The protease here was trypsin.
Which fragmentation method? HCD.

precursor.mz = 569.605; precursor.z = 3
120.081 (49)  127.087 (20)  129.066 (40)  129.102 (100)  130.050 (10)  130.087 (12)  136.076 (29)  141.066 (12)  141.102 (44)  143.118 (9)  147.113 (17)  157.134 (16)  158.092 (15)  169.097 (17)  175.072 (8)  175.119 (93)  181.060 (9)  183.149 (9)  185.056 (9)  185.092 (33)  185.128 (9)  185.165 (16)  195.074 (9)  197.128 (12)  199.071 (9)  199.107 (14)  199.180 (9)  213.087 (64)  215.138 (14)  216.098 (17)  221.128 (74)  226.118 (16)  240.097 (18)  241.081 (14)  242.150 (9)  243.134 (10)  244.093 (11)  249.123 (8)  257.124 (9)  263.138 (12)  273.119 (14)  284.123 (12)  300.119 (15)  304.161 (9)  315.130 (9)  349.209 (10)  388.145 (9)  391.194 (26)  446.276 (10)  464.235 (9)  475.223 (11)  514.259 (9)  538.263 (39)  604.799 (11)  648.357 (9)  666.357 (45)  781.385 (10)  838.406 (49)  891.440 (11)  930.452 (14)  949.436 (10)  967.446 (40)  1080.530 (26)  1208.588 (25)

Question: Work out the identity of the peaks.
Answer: 120.081 Imm-F, 129.066 int. GA, 141.102 a2, 157.134 int. AL-28, 158.092 y1-17, 169.097 b2, 175.119 y1, 185.092 int. PD-28, 185.128 int. AL, 213.087 int. PD, 215.138 int. LE-28, 216.098 int. SQ, 242.150 int. GAL, 243.134 int. LE, 257.124 int. QGA, 273.119 int. SQG, 284.123 b3, 300.119 int. PDS, 304.161 y2, 388.145 int. DSQG, 391.194 y3, 475.223 y8-18(2+), 538.263 y4, 604.799 y11(2+), 666.357 y5, 781.385 y6, 838.406 y7, 949.436 y8-18, 967.446 y8, 1080.530 y9, 1208.588 y11

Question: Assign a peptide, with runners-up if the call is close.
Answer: APDSQGALEGDKFSER
Chance of being right: 99%

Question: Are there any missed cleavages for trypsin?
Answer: The number of missed sites is 1: after K12.

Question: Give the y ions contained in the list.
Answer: y1, y2, y3, y4, y5, y6, y7, y8, y9 and y11.

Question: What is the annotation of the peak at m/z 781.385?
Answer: The m/z 781.385 peak is y6, meaning the last 6 residues (DKFSER), charge 1+.

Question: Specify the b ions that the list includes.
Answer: b2 and b3.